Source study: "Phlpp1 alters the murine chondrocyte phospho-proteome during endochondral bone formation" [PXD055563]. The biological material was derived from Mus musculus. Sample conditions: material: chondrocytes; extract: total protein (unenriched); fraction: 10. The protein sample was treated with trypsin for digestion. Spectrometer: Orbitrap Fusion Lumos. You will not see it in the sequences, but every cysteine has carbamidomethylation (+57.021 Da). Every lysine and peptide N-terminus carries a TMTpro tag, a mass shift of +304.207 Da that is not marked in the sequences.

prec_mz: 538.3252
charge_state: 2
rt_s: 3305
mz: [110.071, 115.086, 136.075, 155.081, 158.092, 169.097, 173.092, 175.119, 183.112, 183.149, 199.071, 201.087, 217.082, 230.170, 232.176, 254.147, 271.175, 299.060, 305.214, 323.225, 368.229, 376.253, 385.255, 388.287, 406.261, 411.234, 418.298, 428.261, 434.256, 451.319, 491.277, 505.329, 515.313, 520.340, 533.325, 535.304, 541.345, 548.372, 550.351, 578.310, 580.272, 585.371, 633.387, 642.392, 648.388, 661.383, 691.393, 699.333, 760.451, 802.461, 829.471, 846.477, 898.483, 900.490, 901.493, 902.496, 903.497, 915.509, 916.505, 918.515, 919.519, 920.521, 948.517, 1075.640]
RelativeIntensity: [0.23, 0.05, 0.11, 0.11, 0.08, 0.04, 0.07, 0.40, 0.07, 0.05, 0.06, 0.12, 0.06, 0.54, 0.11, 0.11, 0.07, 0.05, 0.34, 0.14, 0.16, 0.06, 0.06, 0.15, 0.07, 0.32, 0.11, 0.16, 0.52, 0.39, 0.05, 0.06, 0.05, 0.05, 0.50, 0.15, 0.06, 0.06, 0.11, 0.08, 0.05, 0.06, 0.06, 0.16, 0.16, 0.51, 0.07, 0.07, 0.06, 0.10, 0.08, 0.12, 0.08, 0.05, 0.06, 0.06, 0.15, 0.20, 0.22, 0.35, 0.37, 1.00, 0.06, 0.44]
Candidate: ETLPGVR
Confidence: fairly high
PTMs: only the fixed ones; Theoretical neutral mass: 1074.6358 Da; Mass error: +0.0 ppm; Cleavages seen: 5 of 6; Neutral mass: 1074.636 Da
Fragment ions: y1 +R = 175.12, y4 +PGV = 428.26, y5 +L = 541.35, y5 2+ = 271.18, y6 +T = 642.39, b1 +E = 434.26, b2 +T = 535.30, b3 +L = 648.39, b5 +PG = 802.46, y1-NH3 = 158.09, y4-NH3 = 411.23, a1 = 406.26, p = 1075.64, PGV internal = 254.15, tag ion = 305.21